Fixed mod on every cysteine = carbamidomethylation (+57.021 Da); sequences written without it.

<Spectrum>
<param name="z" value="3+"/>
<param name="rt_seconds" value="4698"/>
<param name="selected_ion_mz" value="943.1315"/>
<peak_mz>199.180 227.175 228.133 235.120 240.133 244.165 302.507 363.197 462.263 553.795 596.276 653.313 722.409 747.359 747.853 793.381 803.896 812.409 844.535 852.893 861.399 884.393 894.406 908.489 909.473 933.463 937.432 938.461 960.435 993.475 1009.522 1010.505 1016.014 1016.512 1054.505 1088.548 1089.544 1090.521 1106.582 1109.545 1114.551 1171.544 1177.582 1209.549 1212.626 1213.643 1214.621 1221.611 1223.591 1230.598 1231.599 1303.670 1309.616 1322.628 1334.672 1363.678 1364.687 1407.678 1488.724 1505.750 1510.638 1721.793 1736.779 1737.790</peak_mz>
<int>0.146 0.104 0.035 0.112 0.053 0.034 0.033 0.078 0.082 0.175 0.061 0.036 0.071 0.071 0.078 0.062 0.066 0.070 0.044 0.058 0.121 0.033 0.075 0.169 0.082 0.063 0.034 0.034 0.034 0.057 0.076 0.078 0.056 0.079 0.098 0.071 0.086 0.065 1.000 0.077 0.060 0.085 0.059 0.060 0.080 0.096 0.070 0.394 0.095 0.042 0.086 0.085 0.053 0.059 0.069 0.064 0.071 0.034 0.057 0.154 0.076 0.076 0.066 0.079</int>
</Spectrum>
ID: HPPKDFGDVDTLGNLDPTGEFIVSTR
Estimated confidence: secure, 99%
Alternative assignments: -
Modified residues: none
Elemental formula: C125H191N33O42
Monoisotopic mass: 2826.3824 Da
Measured neutral mass: 2826.373 Da
Order not fixed by the main ion series: H1-P2, P3-D8, D10-T11, G13-N14, G19-E20, F21-I22, S24-R26
Explained peaks: 1106.582 is y10; 1221.611 is y11; 553.795 is y10^2; 908.489 is y8; 1505.750 is y14; 861.399 is b16^2; 235.120 is b2; 1089.544 is y10-NH3; 462.263 is y4; 1016.512 is y19-NH3^2; 363.197 is y3; 1009.522 is y9; 1721.793 is b16; 894.406 is b8; 747.359 is b14^2; 722.409 is y6; 1334.672 is y12; 803.896 is b15^2; 596.276 is b11-H2O^2; 1209.549 is b11; 1322.628 is b12; 852.893 is b16-NH3^2; 1488.724 is y14-NH3; 993.475 is b9; 1016.014 is y19-H2O^2; 653.313 is b12-NH3^2; 228.133 is int. NL

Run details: The sample was taken from Nasonia vitripennis. The sample was digested using trypsin. The data come from Q Exactive HF.